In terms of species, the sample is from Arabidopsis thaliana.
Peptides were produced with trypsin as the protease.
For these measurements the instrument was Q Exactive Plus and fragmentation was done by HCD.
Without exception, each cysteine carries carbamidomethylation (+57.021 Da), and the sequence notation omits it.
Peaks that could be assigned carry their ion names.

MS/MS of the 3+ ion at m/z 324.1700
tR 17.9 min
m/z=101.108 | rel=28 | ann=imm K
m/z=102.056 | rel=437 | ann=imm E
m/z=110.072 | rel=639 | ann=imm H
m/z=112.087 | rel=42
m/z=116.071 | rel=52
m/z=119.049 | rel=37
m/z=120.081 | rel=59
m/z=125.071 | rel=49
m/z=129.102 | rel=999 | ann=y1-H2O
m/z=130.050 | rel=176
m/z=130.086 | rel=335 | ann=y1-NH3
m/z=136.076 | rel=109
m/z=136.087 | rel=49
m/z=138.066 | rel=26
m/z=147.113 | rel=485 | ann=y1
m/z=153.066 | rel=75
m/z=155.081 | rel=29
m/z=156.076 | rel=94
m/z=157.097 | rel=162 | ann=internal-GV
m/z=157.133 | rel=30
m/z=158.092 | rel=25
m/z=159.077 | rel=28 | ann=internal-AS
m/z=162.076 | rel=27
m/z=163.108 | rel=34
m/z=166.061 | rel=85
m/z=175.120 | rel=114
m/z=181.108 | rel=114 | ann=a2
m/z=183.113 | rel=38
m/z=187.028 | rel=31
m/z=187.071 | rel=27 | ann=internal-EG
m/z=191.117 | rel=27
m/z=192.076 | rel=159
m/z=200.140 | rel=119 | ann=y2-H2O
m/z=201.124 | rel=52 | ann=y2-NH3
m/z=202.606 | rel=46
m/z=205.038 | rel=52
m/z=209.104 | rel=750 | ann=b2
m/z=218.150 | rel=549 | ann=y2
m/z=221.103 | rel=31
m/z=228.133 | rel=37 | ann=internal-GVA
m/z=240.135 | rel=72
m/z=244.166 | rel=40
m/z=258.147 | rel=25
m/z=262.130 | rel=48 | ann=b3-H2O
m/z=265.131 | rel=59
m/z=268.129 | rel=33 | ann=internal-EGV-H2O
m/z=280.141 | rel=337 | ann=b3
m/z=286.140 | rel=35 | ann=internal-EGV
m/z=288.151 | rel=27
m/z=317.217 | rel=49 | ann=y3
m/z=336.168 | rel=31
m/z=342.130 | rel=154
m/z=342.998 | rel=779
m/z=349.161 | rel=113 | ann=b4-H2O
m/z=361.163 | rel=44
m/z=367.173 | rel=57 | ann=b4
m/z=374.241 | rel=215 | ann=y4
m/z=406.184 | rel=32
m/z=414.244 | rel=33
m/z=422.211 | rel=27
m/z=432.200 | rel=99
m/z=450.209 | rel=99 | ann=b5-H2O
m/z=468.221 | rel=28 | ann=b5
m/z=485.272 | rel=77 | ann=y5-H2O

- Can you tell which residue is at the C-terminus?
  Lysine (K).

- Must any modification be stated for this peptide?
  The answer is no.

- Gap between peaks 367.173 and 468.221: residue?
  The gap is 101.048, which matches threonine (T), residue mass 101.048.

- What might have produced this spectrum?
  AHASTEGVAK (confident)